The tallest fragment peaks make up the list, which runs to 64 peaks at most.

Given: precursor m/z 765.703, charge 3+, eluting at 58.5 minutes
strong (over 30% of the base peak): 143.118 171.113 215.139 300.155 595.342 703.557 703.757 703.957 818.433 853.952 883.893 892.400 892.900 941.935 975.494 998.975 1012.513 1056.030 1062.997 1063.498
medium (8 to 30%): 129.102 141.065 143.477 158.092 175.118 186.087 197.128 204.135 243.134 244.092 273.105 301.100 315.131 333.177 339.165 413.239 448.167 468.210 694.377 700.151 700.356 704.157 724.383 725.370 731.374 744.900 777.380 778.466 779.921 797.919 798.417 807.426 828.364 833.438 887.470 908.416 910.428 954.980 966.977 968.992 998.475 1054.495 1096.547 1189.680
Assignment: AVELVQM[Oxidation]DEDKLMEAMIEK[Carbamidomethyl] (outside chance, 15%) / AVELVQM[Oxidation]DEDKLMEAMIE[Carbamidomethyl]K (outside chance, 15%)
The site of the modification is ambiguous.
Fragment ions (top candidate): y1 (204.14), y2 (333.18), y6 (777.38), y7 (908.42), y13^2 (828.36), y14^2 (892.40), y15^2 (941.94), y16^2 (998.48), y17^2 (1063.00), b2 (171.11), b3 (300.16), b4 (413.24), y14-NH3^2 (883.89), a2 (143.12), y14^2 M+1 (892.90), y16^2 M+1 (998.98), y17^2 M+1 (1063.50)

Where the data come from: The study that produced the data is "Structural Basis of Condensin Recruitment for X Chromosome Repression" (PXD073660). Origin (species): Caenorhabditis elegans. Recombinant proteins cross-linked with 0.5 mM BS3, cross-linked bands excised from SDS-PAGE, in-gel trypsin digest; Vanquish Neo with 50 cm µPAC Neo column, 60 min gradient; Orbitrap Ascend DDA, stepped HCD. Cleaved with trypsin. The instrument in this experiment was Orbitrap Ascend.